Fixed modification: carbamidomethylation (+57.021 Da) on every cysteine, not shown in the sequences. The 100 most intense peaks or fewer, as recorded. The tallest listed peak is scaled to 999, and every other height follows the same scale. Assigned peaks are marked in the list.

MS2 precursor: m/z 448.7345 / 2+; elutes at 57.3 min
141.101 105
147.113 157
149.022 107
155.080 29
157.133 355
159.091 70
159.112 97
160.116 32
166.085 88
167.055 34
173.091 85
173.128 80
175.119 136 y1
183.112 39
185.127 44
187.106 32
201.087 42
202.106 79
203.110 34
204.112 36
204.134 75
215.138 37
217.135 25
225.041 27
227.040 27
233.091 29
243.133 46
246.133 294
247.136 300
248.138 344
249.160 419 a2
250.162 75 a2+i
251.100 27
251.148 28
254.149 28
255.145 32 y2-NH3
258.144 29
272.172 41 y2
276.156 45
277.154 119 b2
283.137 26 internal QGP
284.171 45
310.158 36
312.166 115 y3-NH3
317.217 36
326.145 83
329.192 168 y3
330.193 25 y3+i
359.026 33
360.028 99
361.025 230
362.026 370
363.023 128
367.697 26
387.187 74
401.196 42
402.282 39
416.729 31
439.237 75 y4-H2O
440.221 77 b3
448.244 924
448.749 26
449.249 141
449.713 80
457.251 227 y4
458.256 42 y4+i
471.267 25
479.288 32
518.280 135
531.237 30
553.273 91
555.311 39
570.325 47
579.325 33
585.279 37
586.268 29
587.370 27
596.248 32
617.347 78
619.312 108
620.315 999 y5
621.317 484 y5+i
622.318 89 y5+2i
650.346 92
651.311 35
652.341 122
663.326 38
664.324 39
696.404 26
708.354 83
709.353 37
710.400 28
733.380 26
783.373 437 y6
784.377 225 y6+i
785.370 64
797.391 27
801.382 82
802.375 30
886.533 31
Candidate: LYYQGPR
Assignment confidence: 99%
Other contenders: -
Modifications: none | Calculated monoisotopic mass: 895.4552 Da | Precursor mass error: -0.8 ppm | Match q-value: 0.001 | Measured neutral mass: 895.454 Da | Stretches of unproven order: none

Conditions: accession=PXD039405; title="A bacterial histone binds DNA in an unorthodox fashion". Proteolysis: trypsin. The fragments were produced by HCD.